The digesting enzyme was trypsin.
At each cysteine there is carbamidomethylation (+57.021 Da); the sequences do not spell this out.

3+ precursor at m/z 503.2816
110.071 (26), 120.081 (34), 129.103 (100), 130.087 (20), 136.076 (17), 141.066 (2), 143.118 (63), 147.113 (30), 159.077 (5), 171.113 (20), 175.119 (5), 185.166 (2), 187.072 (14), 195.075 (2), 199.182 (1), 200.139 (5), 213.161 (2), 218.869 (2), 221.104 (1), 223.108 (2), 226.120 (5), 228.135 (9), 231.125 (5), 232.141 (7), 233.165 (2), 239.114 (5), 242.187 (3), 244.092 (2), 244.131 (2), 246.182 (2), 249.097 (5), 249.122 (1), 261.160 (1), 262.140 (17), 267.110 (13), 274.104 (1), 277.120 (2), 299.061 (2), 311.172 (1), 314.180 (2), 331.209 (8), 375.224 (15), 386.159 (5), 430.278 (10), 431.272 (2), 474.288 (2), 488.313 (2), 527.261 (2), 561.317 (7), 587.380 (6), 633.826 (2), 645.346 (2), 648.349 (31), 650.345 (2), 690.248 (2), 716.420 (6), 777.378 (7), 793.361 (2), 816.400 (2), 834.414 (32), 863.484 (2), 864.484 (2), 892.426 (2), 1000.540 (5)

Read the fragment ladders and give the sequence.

Given a precursor m/z of 503.2816 and a charge of 3+, the neutral mass equals 1506.823 Da.

y series, read from the C-terminus, beginning at water plus a proton (19.018):
y1 147.113: +128.095 = K
y2 262.140: +115.027 = D
y3 375.224: +113.084 = L/I
y4 474.288: +99.064 = V
y5 587.380: +113.092 = L/I
y6 716.420: +129.040 = E
y7 863.484: +147.064 = F
y8 1000.540: +137.056 = H
Subtracting the last y ion from MH+: 507.29 = a stretch of undetermined residues

b series, read from the N-terminus, starting from a proton (1.007):
b2 242.187: +241.180 = a mass that would fit K + L/I
b(n) 645.346: +403.159 = a stretch of undetermined residues

Joining the ladders at b 242.187 and y 1000.540: 266.11 = a mass that would fit E + H

Result: (241.180 Da)(266.11 Da)HFELVLDK, incomplete where a mass is shown. Leu and Ile weigh the same, so both are written L.

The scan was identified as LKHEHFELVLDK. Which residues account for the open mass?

241.180 = LK (calculated 241.179)
266.11 = HE (calculated 266.102)
Total: 1506.819 Da calculated, 1506.823 Da from the precursor.

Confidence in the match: 99%
Peaks accounted for: y1 at 147.113, y2 at 262.140, y3 at 375.224, y4 at 474.288, y5 at 587.380, y6 at 716.420, y7 at 863.484, y8 at 1000.540, y10++ at 633.826, b2 at 242.187, b5 at 645.346, y1-H2O at 129.103, y1-NH3 at 130.087, y2-H2O at 244.131, int(HFEL) at 527.261, H immonium at 110.071, F immonium at 120.081